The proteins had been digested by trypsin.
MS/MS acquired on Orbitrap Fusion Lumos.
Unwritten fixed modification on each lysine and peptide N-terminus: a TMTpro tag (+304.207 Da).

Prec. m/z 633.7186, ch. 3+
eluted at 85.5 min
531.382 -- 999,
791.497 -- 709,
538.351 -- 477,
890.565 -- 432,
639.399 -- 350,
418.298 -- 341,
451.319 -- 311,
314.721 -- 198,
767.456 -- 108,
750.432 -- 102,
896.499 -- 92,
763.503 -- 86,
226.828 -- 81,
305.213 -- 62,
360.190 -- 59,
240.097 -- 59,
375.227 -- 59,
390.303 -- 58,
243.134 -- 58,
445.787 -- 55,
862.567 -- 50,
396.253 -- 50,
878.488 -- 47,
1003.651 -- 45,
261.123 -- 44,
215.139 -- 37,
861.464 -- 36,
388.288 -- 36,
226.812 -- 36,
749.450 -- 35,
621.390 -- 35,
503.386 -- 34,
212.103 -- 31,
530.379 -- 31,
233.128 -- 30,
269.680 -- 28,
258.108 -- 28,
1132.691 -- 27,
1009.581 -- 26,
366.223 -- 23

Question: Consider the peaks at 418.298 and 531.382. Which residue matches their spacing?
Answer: The observed gap, 113.084, agrees with the residue mass of leucine or isoleucine (L/I), 113.084.

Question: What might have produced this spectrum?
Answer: LIPYVIEQTSK - almost certain

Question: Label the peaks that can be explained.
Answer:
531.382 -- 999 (b2),
791.497 -- 709 (b4),
538.351 -- 477 (y2),
890.565 -- 432 (b5),
639.399 -- 350 (y3),
418.298 -- 341 (b1),
451.319 -- 311 (y1),
314.721 -- 198 (?),
767.456 -- 108 (y4),
750.432 -- 102 (y4-NH3),
896.499 -- 92 (y5),
763.503 -- 86 (a4),
226.828 -- 81 (?),
305.213 -- 62 (tag ion),
360.190 -- 59 (internal-PYV),
240.097 -- 59 (internal-EQ-H2O),
375.227 -- 59 (y4-H2O++),
390.303 -- 58 (a1),
243.134 -- 58 (internal-IE),
445.787 -- 55 (?),
862.567 -- 50 (a5),
396.253 -- 50 (?),
878.488 -- 47 (y5-H2O),
1003.651 -- 45 (b6),
261.123 -- 44 (internal-PY),
215.139 -- 37 (internal-IE-CO),
861.464 -- 36 (?),
388.288 -- 36 (?),
226.812 -- 36 (?),
749.450 -- 35 (y4-H2O),
621.390 -- 35 (y3-H2O),
503.386 -- 34 (a2),
212.103 -- 31 (?),
530.379 -- 31 (?),
233.128 -- 30 (internal-PY-CO),
269.680 -- 28 (y2++),
258.108 -- 28 (internal-EQ),
1132.691 -- 27 (b7),
1009.581 -- 26 (y6),
366.223 -- 23 (?)

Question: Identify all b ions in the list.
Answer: b1, b2, b4, b5, b6 and b7.

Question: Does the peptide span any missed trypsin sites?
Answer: None were missed.